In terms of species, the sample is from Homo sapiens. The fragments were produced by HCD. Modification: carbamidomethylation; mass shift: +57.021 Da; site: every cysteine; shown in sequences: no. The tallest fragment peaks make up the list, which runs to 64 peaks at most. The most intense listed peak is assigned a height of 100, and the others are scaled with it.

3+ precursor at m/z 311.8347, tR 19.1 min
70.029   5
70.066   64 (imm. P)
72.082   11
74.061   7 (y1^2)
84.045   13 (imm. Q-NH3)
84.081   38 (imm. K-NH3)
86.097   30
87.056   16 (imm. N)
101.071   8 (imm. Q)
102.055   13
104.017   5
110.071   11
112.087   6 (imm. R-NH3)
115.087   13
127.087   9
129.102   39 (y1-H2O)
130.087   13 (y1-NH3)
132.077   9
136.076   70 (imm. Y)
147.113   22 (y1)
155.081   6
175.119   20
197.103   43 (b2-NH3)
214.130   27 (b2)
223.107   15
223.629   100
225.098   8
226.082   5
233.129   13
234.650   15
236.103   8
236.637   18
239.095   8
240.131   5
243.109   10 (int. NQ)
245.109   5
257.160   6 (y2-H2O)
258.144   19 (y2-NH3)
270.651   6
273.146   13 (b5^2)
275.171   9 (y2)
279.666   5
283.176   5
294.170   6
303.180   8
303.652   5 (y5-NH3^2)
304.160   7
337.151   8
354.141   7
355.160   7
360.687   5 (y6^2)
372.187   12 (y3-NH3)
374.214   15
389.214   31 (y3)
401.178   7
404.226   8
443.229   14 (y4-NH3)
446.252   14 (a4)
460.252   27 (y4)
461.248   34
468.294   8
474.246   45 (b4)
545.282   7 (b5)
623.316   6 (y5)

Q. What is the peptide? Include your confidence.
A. GRPYANQK (99%)

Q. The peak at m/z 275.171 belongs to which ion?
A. m/z 275.171 represents y2, namely the last 2 residues (QK), charge 1+.

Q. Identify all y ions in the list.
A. y1, y2, y3, y4, y5 and y6.

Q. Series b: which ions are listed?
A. b2, b4 and b5.

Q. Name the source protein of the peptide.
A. Brefeldin A-inhibited guanine nucleotide-exchange protein 2 (ARFGEF2, Q9Y6D5), residues 1537 to 1544.